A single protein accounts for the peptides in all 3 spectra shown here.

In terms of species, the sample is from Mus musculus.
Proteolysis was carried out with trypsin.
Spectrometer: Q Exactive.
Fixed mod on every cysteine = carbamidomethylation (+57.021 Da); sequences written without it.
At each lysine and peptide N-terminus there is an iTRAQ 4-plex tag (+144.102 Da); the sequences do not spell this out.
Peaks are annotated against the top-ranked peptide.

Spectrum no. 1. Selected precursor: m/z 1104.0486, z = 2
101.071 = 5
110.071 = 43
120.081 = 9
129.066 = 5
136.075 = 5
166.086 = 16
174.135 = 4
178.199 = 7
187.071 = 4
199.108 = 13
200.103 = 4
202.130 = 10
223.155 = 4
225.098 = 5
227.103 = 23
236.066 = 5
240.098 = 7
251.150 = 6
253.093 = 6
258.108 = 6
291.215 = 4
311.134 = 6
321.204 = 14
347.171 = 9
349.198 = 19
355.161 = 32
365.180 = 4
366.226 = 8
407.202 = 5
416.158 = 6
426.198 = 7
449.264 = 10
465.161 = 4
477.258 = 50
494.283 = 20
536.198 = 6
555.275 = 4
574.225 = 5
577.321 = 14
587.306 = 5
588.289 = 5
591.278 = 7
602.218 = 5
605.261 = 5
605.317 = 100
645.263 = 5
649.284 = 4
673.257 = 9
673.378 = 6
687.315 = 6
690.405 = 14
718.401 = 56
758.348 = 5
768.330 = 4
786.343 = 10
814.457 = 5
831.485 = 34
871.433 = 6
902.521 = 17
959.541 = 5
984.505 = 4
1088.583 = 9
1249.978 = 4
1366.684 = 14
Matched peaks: 166.086 = y1 +F | 365.180 = y3 +QA | 591.278 = y5 +PE | 202.130 = b1 +G | 349.198 = b2 +F | 477.258 = b3 +Q | 605.317 = b4 +Q | 718.401 = b5 +I | 831.485 = b6 +L | 902.521 = b7 +A | 959.541 = b8 +G | 1088.583 = b9 +E | 1366.684 = b11 +YD | 347.171 = y3-H2O | 587.306 = b4-H2O | 588.289 = b4-NH3 | 814.457 = b6-NH3 | 174.135 = a1 | 321.204 = a2 | 449.264 = a3 | 577.321 = a4 | 690.405 = a5 | 129.066 = int(AG) | 187.071 = int(GE) | 199.108 = int(PE-CO) | 200.103 = int(QA) | 223.155 = int(HL-CO) | 225.098 = int(DH-CO) | 227.103 = int(PE) | 240.098 = int(EQ-H2O) | 251.150 = int(HL) | 253.093 = int(DH) | 258.108 = int(EQ) | 355.161 = int(PEQ) | 416.158 = int(YDH) | 426.198 = int(PEQA) | 465.161 = int(GEYD) | 101.071 = imm(Q) | 110.071 = imm(H) | 120.081 = imm(F) | 136.075 = imm(Y)
First choice: GFQQILAGEYDHLPEQAF
Probability correct: 0.99

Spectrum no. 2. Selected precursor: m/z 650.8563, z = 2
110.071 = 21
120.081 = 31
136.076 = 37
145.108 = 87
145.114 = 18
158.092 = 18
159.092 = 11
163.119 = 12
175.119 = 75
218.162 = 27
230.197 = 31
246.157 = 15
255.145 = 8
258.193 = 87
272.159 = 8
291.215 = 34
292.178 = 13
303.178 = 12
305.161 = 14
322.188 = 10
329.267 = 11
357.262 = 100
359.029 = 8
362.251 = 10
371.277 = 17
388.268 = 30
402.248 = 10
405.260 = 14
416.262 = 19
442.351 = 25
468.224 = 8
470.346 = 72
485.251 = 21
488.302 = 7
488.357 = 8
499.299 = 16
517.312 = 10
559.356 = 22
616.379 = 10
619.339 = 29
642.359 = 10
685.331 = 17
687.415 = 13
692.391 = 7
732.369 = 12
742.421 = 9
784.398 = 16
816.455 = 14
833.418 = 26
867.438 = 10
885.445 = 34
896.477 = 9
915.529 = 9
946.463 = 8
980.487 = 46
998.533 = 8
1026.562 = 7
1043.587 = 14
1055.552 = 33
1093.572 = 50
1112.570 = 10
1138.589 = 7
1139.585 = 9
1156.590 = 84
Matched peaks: 175.119 = y1 +R | 322.188 = y2 +F | 485.251 = y3 +Y | 685.331 = y5 +AE | 784.398 = y6 +V | 885.445 = y7 +T | 998.533 = y8 +L | 1055.552 = y9 +G | 246.157 = b1 +T | 303.178 = b2 +G | 416.262 = b3 +L | 517.312 = b4 +T | 616.379 = b5 +V | 687.415 = b6 +A | 816.455 = b7 +E | 158.092 = y1-NH3 | 305.161 = y2-NH3 | 468.224 = y3-NH3 | 867.438 = y7-H2O | 499.299 = b4-H2O | 218.162 = a1 | 388.268 = a3 | 272.159 = int(GLT) | 120.081 = imm(F) | 136.076 = imm(Y) | 145.108 = intact tag
First choice: TGLTVAEYFR
Probability correct: 0.99

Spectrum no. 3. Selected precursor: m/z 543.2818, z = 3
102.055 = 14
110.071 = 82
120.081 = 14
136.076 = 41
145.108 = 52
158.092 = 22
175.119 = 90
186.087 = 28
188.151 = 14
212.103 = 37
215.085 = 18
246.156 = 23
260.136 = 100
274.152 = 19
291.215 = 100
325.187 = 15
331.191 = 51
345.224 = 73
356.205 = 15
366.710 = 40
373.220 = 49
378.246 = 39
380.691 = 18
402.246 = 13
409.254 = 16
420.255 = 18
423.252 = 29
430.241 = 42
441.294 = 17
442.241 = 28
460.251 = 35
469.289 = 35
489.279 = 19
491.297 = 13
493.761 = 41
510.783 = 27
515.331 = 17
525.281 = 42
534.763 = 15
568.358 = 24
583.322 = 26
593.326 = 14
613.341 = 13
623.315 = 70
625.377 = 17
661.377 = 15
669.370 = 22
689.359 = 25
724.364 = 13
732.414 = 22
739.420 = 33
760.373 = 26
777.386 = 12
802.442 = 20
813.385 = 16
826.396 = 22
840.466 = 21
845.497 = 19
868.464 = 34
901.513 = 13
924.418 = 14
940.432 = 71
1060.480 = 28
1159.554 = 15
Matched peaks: 175.119 = y1 +R | 246.156 = y2 +A | 345.224 = y3 +V | 460.251 = y4 +D | 623.315 = y5 +Y | 760.373 = y6 +H | 380.691 = y6++ | 1060.480 = y9 +GNE | 1159.554 = y10 +V | 356.205 = b2 +PN | 469.289 = b3 +I | 568.358 = b4 +V | 625.377 = b5 +G | 739.420 = b6 +N | 868.464 = b7 +E | 158.092 = y1-NH3 | 442.241 = y4-H2O | 441.294 = a3 | 840.466 = a7 | 102.055 = imm(E) | 110.071 = imm(H) | 136.076 = imm(Y) | 145.108 = intact tag
First choice: PNIVGNEHYDVAR
Probability correct: 0.99

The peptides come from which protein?
ATP synthase F(1) complex catalytic subunit beta, mitochondrial (Atp5f1b, P56480).

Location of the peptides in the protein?
TGLTVAEYFR (285-294), PNIVGNEHYDVAR (410-422), GFQQILAGEYDHLPEQAF (490-507).

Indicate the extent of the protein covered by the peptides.
41 of 529 residues; coverage 8%.